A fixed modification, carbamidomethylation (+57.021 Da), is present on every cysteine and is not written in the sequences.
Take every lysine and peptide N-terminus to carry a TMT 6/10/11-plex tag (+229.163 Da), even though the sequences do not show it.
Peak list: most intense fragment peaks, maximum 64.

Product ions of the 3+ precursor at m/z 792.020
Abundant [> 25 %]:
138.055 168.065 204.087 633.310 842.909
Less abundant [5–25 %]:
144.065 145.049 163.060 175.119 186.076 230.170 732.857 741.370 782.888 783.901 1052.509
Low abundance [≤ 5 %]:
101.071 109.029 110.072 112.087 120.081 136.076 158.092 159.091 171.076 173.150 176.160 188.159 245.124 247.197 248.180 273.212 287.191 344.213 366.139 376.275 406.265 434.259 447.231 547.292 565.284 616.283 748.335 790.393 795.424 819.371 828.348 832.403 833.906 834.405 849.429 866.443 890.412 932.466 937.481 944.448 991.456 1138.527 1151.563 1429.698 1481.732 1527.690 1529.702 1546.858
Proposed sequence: N(HexNAc2Hex3)FTAADWGQSR
P(correct): 90%
PTMs: an N-glycan of composition HexNAc2Hex3 on N1
Calculated monoisotopic mass: 2373.0434 Da
Explained intensity: 75%
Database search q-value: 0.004
Protein: Collagen alpha-1(VI) chain (COL6A1, P12109)
Taxon: Homo sapiens
Fragment matches: 175.12 y(1); 447.23 y(4); 633.31 y(5); 748.34 y(6); 819.37 y(7); 890.41 y(8); 991.46 y(9); 1138.53 y(10); 344.21 b(1); 849.43 b(6); 158.09 y(1)-NH3; 245.12 y(2)-NH3; 616.28 y(5)-NH3; 832.40 b(6)-NH3; 138.06 ox HexNAc fragment; 144.07 ox HexNAc fragment; 168.07 ox HexNAc-2H2O; 186.08 ox HexNAc-H2O; 204.09 ox HexNAc; 366.14 ox HexHexNAc; 741.37 Y0^2+; 842.91 Y1^2+; 944.45 Y2^2+; 1481.73 Y0; 101.07 imm(Q); 112.09 imm(R-NH3); 120.08 imm(F); 159.09 imm(W); 230.17 intact tag

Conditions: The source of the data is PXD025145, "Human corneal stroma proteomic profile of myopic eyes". organism=Homo sapiens. enzyme=trypsin. Spectra were acquired by HCD fragmentation; the instrument was Q Exactive.